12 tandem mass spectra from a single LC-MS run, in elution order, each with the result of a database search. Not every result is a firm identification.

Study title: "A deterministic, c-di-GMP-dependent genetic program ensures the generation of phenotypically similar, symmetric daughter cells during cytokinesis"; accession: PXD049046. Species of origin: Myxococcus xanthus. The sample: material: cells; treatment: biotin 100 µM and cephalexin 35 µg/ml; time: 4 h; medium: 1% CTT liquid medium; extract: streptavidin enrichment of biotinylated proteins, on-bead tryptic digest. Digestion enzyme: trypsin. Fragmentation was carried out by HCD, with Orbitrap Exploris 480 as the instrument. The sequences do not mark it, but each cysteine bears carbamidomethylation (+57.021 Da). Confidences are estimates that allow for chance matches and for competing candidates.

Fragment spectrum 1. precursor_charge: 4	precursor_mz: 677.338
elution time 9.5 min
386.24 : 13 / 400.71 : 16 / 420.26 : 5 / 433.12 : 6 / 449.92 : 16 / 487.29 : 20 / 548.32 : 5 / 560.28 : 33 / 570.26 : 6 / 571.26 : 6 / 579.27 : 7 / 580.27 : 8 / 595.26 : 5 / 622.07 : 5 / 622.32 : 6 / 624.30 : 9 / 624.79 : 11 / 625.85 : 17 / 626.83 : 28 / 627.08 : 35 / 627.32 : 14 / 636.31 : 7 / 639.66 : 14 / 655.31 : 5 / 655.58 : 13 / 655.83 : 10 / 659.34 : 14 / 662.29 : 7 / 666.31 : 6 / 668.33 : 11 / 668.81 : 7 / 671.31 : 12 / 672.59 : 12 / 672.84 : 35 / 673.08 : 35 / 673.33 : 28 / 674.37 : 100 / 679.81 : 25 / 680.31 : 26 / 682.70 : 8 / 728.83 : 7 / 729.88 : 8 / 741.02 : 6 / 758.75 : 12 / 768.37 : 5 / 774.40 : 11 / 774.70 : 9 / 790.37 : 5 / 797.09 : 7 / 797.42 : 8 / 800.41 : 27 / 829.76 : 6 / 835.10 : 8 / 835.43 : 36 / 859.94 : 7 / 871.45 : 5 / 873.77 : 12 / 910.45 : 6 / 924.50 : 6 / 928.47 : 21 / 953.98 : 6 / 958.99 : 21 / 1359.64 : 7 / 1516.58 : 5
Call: SDN[+0.9840]DTKKPTGDAQPPPKGAPTDTPAAK 0.85; alternatively SDNDTKKPTGDAQPPPKGAPTDTPAAK at M+1 0.05
Modified residues: deamidation on N3; Backbone bonds with an ion: 14 of 26; Measured neutral mass: 2705.323 Da
Identified fragments, taking the likeliest candidate: 386.24 (y4) | 400.71 (y8++) | 420.26 (internal PPPK) | 433.12 (b4) | 449.92 (y14+++) | 487.29 (y5) | 625.85 (y13++) | 636.31 (b19+++) | 639.66 (y20+++) | 655.58 (y26++++) | 655.83 (y26++++ 13C) | 671.31 (b13-H2O++) | 672.84 (p-H2O++++) | 673.08 (p-NH3++++) | 673.33 (p-NH3++++ 13C) | 674.37 (y14++) | 680.31 (b13++) | 728.83 (b14++) | 729.88 (y15-NH3++) | 758.75 (y23+++) | 790.37 (b7) | 797.09 (y24+++) | 800.41 (y8) | 835.43 (y25+++) | 859.94 (y18++) | 871.45 (y9) | 873.77 (y26+++) | 910.45 (y19++) | 928.47 (y10) | 953.98 (b19++) | 958.99 (y20++)

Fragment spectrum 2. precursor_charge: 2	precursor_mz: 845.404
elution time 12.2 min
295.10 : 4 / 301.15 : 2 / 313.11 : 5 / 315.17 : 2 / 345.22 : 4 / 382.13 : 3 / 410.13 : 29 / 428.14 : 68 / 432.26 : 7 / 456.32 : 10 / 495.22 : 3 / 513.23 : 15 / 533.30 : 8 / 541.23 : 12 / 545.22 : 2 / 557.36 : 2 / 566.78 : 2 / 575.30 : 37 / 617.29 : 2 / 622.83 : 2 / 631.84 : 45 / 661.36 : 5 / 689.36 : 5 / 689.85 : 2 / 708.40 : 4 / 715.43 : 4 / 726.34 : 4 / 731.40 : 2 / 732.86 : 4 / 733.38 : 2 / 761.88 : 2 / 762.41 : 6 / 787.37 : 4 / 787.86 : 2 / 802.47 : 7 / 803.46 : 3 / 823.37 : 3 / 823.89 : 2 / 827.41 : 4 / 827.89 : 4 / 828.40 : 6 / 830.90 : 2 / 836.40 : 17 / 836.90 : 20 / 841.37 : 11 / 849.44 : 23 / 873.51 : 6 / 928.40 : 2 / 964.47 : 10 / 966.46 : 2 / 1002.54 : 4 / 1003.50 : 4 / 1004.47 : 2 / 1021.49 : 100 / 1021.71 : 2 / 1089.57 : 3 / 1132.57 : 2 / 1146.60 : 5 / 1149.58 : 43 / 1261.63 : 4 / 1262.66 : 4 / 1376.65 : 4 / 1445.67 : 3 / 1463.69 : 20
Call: AN[-17.0265]GSDIKGDSTQTSLGR 0.70; alternatively something else 0.30
Measured neutral mass: 1688.793 Da
Identified fragments: 295.10 (b4-H2O) | 301.15 (internal KGD) | 313.11 (b4) | 345.22 (y3) | 410.13 (b5-H2O) | 428.14 (b5) | 432.26 (y4) | 513.23 (a6) | 533.30 (y5) | 541.23 (b6) | 566.78 (y11-NH3++) | 575.30 (y11++) | 622.83 (y12-H2O++) | 631.84 (y12++) | 661.36 (y6) | 689.36 (y13++) | 726.34 (b8) | 732.86 (y14++) | 762.41 (y7) | 836.40 (p-H2O++) | 836.90 (p-H2O++ 13C) | 841.37 (b9) | 849.44 (y8) | 928.40 (b10) | 964.47 (y9) | 1004.47 (y10-NH3) | 1021.49 (y10) | 1132.57 (y11-NH3) | 1149.58 (y11) | 1262.66 (y12)

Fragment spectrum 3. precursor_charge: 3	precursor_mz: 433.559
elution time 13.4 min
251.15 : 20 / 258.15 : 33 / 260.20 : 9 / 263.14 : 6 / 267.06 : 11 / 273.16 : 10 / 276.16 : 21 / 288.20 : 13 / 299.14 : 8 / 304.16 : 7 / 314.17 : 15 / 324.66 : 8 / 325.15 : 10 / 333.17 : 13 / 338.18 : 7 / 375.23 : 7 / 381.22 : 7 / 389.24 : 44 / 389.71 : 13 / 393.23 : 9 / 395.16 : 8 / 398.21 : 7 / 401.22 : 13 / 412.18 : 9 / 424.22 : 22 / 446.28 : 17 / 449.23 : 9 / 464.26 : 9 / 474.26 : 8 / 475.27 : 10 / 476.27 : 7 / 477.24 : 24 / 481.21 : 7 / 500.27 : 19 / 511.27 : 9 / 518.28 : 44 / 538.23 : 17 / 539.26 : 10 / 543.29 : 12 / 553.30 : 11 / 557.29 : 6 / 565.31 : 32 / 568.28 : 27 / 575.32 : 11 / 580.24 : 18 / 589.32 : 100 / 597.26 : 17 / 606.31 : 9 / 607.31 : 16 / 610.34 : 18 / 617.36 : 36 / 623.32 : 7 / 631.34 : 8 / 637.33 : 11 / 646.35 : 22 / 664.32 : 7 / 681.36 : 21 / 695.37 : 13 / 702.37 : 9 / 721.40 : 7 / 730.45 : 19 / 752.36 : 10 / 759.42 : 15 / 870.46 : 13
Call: N[-17.0265]ADKQGLAELEK 0.55; alternatively NADKQ[-17.0265]GLAELEK 0.15; alternatively something else 0.30
Measured neutral mass: 1297.655 Da
Identified fragments, taking the likeliest candidate: 258.15 (y2-H2O) | 267.06 (b3-NH3) | 276.16 (y2) | 299.14 (b6++) | 314.17 (internal LAE) | 389.24 (y3) | 395.16 (b4-NH3) | 401.22 (y11+++) | 412.18 (b4) | 500.27 (y4-H2O) | 518.28 (y4) | 557.29 (y10-NH3++) | 580.24 (b6-NH3) | 589.32 (y5) | 597.26 (b6) | 759.42 (y7) | 870.46 (y8-NH3)

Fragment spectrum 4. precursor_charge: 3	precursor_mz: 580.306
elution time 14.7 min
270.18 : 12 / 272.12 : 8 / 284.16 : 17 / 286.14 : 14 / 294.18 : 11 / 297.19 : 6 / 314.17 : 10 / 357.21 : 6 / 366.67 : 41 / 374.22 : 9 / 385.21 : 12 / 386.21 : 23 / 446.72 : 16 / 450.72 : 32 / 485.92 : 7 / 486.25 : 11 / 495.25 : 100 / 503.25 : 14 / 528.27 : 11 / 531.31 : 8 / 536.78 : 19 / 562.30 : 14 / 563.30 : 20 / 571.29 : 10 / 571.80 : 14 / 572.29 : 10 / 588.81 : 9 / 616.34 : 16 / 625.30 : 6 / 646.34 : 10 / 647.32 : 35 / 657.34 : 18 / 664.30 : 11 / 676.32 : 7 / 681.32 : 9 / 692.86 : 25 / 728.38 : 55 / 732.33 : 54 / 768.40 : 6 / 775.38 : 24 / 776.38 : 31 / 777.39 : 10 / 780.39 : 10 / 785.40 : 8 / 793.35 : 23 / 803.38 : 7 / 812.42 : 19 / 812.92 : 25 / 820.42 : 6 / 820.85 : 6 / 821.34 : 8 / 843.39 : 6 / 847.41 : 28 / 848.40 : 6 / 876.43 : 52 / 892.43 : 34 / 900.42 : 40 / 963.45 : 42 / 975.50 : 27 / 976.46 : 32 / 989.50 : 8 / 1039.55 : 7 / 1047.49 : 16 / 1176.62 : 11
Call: LFTSKIAEACLEGAAR at M+2 0.90
Modified residues: only the fixed ones; Backbone bonds with an ion: 8 of 15; Organism: Myxococcus xanthus; Measured neutral mass: 1737.896 Da (M+2 peak)
Identified fragments: 374.22 (y4) | 503.25 (y5) | 571.80 (y11-H2O++) | 616.34 (y6) | 776.38 (y7) | 812.42 (y15++) | 812.92 (y15++ 13C) | 847.41 (y8) | 976.46 (y9) | 1047.49 (y10)

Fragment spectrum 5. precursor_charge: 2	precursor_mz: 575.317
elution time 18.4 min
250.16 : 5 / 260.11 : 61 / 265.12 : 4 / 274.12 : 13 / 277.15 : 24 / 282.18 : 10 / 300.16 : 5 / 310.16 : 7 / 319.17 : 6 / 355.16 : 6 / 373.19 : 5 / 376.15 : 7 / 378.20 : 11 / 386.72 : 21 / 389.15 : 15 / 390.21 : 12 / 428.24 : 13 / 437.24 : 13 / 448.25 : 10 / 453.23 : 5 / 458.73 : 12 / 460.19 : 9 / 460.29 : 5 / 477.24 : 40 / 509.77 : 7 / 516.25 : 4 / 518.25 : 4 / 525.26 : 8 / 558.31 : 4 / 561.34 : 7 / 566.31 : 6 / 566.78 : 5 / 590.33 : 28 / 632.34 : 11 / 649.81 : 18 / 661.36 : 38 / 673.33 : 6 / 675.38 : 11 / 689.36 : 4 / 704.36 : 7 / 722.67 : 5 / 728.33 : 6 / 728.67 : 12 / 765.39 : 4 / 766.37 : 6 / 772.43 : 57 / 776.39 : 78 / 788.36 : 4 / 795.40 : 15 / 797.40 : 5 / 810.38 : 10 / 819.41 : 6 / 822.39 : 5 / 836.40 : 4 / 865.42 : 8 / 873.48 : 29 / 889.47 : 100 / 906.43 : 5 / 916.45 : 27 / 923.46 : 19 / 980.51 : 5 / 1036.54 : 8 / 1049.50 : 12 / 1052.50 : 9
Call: LYTPNLTATR 0.99
Modified residues: none; Backbone bonds with an ion: 6 of 9; Measured neutral mass: 1148.619 Da
Identified fragments: 277.15 (b2) | 378.20 (b3) | 386.72 (y7++) | 428.24 (y8-H2O++) | 437.24 (y8++) | 448.25 (y4) | 509.77 (y9-H2O++) | 561.34 (y5) | 566.31 (p-H2O++) | 675.38 (y6) | 772.43 (y7) | 873.48 (y8) | 1036.54 (y9)

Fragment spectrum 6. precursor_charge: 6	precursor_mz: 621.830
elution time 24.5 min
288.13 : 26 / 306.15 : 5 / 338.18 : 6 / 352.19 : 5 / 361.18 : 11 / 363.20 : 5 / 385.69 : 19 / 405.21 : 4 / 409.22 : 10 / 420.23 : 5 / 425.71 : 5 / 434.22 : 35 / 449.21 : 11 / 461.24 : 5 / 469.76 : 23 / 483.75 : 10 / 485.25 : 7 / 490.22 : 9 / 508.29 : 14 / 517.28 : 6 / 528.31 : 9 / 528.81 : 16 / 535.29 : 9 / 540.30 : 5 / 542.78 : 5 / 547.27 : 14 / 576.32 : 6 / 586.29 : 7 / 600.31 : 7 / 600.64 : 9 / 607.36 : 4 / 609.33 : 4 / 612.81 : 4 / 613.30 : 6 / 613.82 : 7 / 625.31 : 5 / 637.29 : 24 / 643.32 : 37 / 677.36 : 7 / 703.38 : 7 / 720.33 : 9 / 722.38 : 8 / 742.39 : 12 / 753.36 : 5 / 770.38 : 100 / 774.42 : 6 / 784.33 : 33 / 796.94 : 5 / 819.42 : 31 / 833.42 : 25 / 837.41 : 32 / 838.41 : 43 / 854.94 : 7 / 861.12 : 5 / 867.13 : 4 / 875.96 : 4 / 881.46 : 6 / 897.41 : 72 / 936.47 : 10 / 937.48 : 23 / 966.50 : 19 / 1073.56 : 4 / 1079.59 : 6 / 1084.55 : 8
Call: AAPPPAATPAAPAPAAEKPVEKPGHQVTSPFVGTFYR 0.90
Modified residues: none; Backbone bonds with an ion: 11 of 36; Organism: Myxococcus xanthus; Measured neutral mass: 3724.936 Da
Identified fragments: 288.13 (internal GTF-H2O) | 306.15 (internal GTF) | 338.18 (y2) | 405.21 (internal FVGT) | 485.25 (y3) | 535.29 (internal PPPAAT) | 576.32 (b7) | 586.29 (y4) | 625.31 (y5-H2O) | 643.32 (y5) | 677.36 (b8) | 742.39 (y6) | 774.42 (b9) | 838.41 (y15-NH3++) | 881.46 (y24+++) | 937.48 (y26+++) | 966.50 (y17-H2O++) | 1073.56 (y9)

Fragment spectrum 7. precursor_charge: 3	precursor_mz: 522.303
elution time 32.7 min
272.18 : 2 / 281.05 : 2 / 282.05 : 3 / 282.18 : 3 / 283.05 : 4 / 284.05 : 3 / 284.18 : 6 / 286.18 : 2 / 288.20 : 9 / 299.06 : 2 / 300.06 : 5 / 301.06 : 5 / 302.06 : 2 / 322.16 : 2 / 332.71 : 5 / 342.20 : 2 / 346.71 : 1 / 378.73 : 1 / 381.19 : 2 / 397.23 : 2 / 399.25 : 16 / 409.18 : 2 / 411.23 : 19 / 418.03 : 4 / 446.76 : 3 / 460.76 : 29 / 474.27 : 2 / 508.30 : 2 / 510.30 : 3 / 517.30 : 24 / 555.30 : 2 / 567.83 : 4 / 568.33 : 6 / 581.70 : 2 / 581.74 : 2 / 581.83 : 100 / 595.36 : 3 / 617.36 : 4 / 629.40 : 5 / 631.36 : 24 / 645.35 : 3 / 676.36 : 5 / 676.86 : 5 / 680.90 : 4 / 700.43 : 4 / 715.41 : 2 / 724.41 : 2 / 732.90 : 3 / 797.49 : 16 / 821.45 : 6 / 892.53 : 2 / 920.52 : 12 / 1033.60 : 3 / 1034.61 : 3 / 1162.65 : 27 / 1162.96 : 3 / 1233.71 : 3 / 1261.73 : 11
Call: no peptide assigned
Measured neutral mass: 1563.887 Da

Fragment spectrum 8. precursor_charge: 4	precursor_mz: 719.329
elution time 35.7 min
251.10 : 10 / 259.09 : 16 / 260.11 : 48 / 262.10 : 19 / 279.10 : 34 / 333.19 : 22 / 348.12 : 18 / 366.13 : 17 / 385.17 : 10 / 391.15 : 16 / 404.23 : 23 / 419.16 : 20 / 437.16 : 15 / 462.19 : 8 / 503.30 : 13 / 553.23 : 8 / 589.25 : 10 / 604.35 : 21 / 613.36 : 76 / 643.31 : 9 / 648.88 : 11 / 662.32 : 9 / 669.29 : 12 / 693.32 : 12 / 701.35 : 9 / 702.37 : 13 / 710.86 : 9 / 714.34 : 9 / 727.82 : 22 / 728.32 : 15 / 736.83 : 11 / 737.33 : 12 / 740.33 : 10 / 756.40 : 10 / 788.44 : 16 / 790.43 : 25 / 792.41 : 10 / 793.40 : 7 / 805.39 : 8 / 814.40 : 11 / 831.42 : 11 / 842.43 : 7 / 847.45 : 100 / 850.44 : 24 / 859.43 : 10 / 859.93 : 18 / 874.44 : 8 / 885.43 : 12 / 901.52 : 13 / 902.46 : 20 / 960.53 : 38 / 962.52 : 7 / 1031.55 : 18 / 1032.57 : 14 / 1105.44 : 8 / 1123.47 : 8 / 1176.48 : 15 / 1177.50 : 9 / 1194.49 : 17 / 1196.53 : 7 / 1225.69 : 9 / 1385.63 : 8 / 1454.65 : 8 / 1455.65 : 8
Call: MQMALESVDHTAASIEEEAEKIQANE 0.90
Modified residues: none; Backbone bonds with an ion: 11 of 25; Measured neutral mass: 2873.287 Da
Identified fragments: 260.11 (b2) | 262.10 (y2) | 391.15 (b3) | 462.19 (b4) | 662.32 (y18+++) | 693.32 (b13++) | 702.37 (y6) | 727.82 (b14-H2O++) | 728.32 (b14-NH3++) | 736.83 (b14++) | 737.33 (b14++ 13C) | 805.39 (b22+++) | 814.40 (y7-NH3) | 831.42 (y7) | 885.43 (y8-NH3) | 902.46 (y8) | 1385.63 (b13) | 1454.65 (b14-H2O) | 1455.65 (b14-NH3)

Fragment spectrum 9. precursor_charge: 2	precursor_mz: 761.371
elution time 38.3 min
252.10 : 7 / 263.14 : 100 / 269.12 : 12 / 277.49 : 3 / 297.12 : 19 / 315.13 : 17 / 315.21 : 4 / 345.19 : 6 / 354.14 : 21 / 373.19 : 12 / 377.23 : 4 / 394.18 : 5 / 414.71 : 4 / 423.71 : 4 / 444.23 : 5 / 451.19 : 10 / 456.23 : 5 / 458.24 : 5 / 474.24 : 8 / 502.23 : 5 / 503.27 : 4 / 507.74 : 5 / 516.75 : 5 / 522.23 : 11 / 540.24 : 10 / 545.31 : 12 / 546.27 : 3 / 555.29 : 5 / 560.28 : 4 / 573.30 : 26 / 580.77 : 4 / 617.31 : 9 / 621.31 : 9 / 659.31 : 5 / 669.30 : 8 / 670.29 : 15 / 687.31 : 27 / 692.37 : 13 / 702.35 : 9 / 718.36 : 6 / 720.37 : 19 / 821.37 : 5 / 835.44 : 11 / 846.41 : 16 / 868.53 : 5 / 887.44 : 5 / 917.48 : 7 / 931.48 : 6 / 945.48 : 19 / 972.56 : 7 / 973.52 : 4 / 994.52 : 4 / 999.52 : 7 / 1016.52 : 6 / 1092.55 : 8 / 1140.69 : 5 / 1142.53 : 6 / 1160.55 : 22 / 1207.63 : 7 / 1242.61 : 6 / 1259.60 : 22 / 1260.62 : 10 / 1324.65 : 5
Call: ENAPGAFPFTAGVFP 0.85; alternatively something else 0.15
Modified residues: none; Backbone bonds with an ion: 5 of 14; Organism: Myxococcus xanthus; Measured neutral mass: 1520.727 Da
Identified fragments: 263.14 (y2) | 297.12 (b3-H2O) | 315.13 (b3) | 373.19 (internal PGAF) | 394.18 (b4-H2O) | 451.19 (b5-H2O) | 474.24 (internal PFTAG) | 522.23 (b6-H2O) | 540.24 (b6) | 573.30 (y6-H2O) | 617.31 (internal PGAFPF) | 659.31 (a7) | 669.30 (b7-H2O) | 670.29 (b7-NH3) | 687.31 (b7) | 720.37 (y7-H2O) | 835.44 (y8) | 1092.55 (y11-H2O) | 1142.53 (b12-H2O) | 1160.55 (b12) | 1207.63 (y12) | 1259.60 (b13) | 1260.62 (y13-H2O)

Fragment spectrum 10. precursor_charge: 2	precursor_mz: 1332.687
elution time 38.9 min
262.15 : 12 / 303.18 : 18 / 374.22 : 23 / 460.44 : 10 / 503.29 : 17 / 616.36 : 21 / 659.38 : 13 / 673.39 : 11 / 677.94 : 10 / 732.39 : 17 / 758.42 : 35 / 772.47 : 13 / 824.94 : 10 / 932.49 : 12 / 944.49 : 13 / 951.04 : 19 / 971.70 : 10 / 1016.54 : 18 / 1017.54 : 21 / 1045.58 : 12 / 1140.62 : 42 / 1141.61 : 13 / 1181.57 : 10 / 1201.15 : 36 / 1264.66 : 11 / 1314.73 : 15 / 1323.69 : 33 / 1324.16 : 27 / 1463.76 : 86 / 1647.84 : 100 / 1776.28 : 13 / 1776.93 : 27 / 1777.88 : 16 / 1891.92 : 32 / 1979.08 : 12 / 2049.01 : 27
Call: LFLELGVDEPSPPEPVWAAEIAQR at M+1 0.99
Modified residues: none; Backbone bonds with an ion: 12 of 23; Organism: Myxococcus xanthus; Measured neutral mass: 2663.359 Da (M+1 peak)
Identified fragments: 303.18 (y2) | 374.22 (y3) | 503.29 (b4) | 616.36 (b5) | 673.39 (b6) | 732.39 (y13++) | 758.42 (y7) | 772.47 (b7) | 944.49 (y8) | 1016.54 (b9) | 1017.54 (b9 13C) | 1140.62 (y10) | 1323.69 (p-NH3++) | 1463.76 (y13) | 1647.84 (y15) | 1776.93 (y16) | 1891.92 (y17)

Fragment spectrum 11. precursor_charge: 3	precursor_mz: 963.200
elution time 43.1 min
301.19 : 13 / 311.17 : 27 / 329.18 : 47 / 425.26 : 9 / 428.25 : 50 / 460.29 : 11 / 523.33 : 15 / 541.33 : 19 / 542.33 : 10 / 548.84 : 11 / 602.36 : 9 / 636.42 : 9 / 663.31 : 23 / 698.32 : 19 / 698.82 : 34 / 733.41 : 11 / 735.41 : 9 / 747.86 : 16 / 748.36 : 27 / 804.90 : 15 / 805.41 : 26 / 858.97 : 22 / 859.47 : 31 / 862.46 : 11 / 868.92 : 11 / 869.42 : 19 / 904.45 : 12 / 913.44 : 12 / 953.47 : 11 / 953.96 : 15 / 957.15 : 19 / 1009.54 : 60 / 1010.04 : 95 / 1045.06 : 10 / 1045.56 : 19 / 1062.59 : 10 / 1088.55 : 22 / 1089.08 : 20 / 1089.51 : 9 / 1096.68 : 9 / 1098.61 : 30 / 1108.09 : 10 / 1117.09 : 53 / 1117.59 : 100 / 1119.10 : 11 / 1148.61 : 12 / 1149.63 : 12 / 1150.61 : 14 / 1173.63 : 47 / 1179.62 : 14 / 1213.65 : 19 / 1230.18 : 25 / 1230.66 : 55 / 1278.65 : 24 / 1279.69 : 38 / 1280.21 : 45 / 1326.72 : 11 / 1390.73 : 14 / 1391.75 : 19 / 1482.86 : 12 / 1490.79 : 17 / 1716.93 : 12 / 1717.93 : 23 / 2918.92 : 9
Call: NTIVLIGSAPGFPHGVIDPIEALSEIAR at M+1 0.45; alternatively NTIVIIGSAPGFPHGVIDPIEALSEIAR at M+1 0.45
Measured neutral mass: 2886.578 Da (M+1 peak)
Identified fragments, taking the likeliest candidate: 301.19 (a3) | 311.17 (b3-H2O) | 329.18 (b3) | 428.25 (b4) | 523.33 (b5-H2O) | 541.33 (b5) | 733.41 (y14-NH3++) | 858.97 (y16++) | 859.47 (y16++ 13C) | 1009.54 (y19++) | 1010.04 (y19++ 13C) | 1045.06 (y20++) | 1045.56 (y20++ 13C) | 1098.61 (y10) | 1108.09 (y22-H2O++) | 1117.09 (y22++) | 1117.59 (y22++ 13C) | 1173.63 (y23++) | 1213.65 (y11) | 1230.18 (y24++) | 1279.69 (y25++) | 1326.72 (y12) | 1716.93 (y16) | 1717.93 (y16 13C)

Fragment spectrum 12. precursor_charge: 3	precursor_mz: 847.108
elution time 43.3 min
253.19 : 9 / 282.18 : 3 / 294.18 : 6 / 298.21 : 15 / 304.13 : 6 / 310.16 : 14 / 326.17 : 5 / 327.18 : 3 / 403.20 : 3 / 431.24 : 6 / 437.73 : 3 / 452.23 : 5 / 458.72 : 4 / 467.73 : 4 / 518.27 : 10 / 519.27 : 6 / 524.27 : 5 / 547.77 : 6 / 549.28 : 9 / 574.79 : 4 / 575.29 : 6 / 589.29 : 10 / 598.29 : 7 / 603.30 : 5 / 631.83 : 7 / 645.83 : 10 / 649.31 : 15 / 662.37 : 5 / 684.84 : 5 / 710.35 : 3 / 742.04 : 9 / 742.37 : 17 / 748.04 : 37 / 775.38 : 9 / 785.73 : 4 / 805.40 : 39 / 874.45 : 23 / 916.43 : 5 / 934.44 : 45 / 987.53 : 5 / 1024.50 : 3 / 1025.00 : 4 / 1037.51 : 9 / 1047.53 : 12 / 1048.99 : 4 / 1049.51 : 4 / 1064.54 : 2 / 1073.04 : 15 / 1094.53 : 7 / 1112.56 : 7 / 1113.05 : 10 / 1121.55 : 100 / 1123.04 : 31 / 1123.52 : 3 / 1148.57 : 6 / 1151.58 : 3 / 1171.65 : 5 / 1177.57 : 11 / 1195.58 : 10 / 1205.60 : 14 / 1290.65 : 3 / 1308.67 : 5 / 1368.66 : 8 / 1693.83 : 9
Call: IALPPK[+226.0776]PEVYGTIEGVMSHFK 0.90
Modified residues: biotinylation on K6; Backbone bonds with an ion: 15 of 20; Organism: Myxococcus xanthus; Measured neutral mass: 2538.302 Da
Identified fragments: 282.18 (internal ALP) | 294.18 (y2) | 298.21 (b3) | 326.17 (internal PEV) | 403.20 (y7++) | 431.24 (y3) | 452.23 (internal PK[+226.0776]) | 458.72 (y8-H2O++) | 467.73 (y8++) | 518.27 (y4) | 524.27 (y9++) | 549.28 (internal PPK[+226.0776]) | 574.79 (y10++) | 603.30 (y11++) | 649.31 (y5) | 662.37 (internal LPPK[+226.0776]) | 684.84 (y12++) | 748.04 (y18+++) | 775.38 (internal PPK[+226.0776]PE) | 785.73 (y19+++) | 805.40 (y7) | 874.45 (internal PPK[+226.0776]PEV) | 916.43 (y8-H2O) | 934.44 (y8) | 1024.50 (y16++) | 1025.00 (y16++ 13C) | 1047.53 (y9) | 1073.04 (y17++) | 1112.56 (y18-H2O++) | 1113.05 (y18-NH3++) | 1121.55 (y18++) | 1148.57 (y10) | 1171.65 (b9) | 1205.60 (y11) | 1368.66 (y12) | 1693.83 (y15)